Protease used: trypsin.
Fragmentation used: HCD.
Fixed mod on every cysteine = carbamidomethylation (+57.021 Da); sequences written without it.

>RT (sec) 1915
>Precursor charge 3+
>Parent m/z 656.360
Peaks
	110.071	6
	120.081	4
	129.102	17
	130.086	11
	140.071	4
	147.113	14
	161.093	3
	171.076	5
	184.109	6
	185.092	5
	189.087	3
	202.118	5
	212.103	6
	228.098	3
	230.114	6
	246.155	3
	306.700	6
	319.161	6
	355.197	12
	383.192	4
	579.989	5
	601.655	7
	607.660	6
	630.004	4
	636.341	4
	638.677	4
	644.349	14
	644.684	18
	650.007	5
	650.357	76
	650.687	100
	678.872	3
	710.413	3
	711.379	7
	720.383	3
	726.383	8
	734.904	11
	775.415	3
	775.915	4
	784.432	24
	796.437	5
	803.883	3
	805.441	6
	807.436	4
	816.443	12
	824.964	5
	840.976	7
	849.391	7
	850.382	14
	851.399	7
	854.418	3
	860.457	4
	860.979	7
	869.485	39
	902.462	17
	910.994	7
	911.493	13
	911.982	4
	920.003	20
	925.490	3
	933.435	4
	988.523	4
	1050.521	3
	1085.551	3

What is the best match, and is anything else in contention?
QTGIVLNRPVLRGEDGDK (firm, 99%)

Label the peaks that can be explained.
650.687 parent-17^3+; 650.357 parent-18^3+; 869.485 y(16)^2+; 784.432 y(14)^2+; 920.003 y(17)^2+; 902.462 b(17)-17^2+; 129.102 y(1)-18; 147.113 y(1); 911.493 y(17)-17^2+; 816.443 b(15)-17^2+; 734.904 y(13)^2+; 130.086 y(1)-17; 726.383 y(13)-17^2+; 860.979 y(16)-17^2+; 840.976 y(15)^2+; 910.994 b(17)^2+; 212.103 b(2)-18; 230.114 b(2); 319.161 y(3); 202.118 a(2); 579.989 y(16)^3+; 824.964 b(15)^2+; 775.915 y(14)-17^2+; 383.192 b(4)-17; 988.523 y(9); 1085.551 y(10); 775.415 y(14)-18^2+